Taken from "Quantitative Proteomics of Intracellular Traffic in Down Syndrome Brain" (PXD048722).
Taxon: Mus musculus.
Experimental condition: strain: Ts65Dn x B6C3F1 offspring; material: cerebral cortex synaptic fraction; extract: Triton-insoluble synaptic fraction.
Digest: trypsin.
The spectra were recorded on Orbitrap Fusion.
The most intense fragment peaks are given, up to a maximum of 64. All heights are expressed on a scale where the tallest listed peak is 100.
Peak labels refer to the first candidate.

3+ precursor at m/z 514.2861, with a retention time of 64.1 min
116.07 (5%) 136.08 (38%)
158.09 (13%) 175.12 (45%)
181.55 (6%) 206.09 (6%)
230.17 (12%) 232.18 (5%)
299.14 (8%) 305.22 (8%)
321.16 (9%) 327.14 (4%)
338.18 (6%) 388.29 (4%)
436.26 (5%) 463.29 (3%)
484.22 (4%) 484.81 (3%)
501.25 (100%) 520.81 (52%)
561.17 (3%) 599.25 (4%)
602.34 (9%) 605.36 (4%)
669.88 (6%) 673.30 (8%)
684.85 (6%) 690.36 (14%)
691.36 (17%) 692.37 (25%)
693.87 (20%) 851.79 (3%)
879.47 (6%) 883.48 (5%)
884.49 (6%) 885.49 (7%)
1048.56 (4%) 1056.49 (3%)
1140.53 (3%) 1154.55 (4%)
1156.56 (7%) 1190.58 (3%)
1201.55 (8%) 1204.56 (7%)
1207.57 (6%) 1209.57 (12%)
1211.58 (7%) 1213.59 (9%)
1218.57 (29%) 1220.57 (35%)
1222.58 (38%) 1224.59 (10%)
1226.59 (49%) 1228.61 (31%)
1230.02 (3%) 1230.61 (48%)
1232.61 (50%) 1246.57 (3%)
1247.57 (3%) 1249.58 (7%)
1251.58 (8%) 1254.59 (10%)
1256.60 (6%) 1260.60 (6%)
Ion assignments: y1 175.12 | y2 338.18 | y3 501.25 | y5 673.30 | b1 436.26 | b3^2 463.29 | b4^2 520.81 | b5^2 602.34 | y1-17 158.09 | y2-17 321.16 | y3-17 484.22 | y4-17 599.25 | internal K[TMTpro]GD 605.36 | imm(Y) 136.08 | intact tag 305.22
Putative peptide: [TMTpro]-MK[TMTpro]GDYYR
Conf.: 99%
Molecular formula: C57[13C]14H111N13[15N]4O18S
Theoretical neutral mass: 1539.8365 Da
Bond coverage: 6 of 6
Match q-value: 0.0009
Measured neutral mass: 1539.836 Da
Residues the ladder does not order: none